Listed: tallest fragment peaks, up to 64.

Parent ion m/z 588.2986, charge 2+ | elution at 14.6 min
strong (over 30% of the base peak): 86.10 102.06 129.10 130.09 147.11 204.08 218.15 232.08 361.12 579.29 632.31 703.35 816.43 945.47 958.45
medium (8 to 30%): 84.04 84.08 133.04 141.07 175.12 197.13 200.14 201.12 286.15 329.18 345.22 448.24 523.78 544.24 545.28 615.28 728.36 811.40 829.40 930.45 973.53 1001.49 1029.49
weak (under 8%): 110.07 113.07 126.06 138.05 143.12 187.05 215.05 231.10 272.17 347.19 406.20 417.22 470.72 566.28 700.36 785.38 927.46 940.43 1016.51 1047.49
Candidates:
  EREEALTEAK: secure, 99%
Elemental formula: C48H82N14O20
Monoisotopic mass: 1174.5830 Da
Backbone bonds with an ion: 8 of 9
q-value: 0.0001
Taxon: Giardia intestinalis
Observed mass: 1174.583 Da
Assignments: 84.04 is immonium E-H2O, 84.08 is immonium K-NH3, 86.10 is immonium L/I, 102.06 is a1, 129.10 is y1-H2O, 130.09 is y1-NH3, 147.11 is y1, 200.14 is y2-H2O, 201.12 is y2-NH3, 218.15 is y2, 231.10 is internal TE, 286.15 is b2, 329.18 is y3-H2O, 347.19 is y3, 406.20 is b7-H2O^2, 448.24 is y4, 470.72 is b8-H2O^2, 523.78 is y9^2, 544.24 is b4, 579.29 is p-H2O^2, 615.28 is b5, 700.36 is a6, 728.36 is b6, 811.40 is b7-H2O, 829.40 is b7, 930.45 is a8, 940.43 is b8-H2O, 958.45 is b8, 1001.49 is a9, 1029.49 is b9

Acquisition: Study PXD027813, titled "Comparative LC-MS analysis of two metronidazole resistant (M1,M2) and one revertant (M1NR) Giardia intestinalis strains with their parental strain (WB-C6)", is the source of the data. Sample species: Giardia lamblia ATCC 50803. Recorded for this sample: material: trophozoite cells; medium: TYI-S-33; strain: WB-C6; genotype: parental, metronidazole sensitive. Proteins were subjected to digestion with trypsin. Peptides were fragmented with HCD and the spectra were recorded on Q Exactive Plus.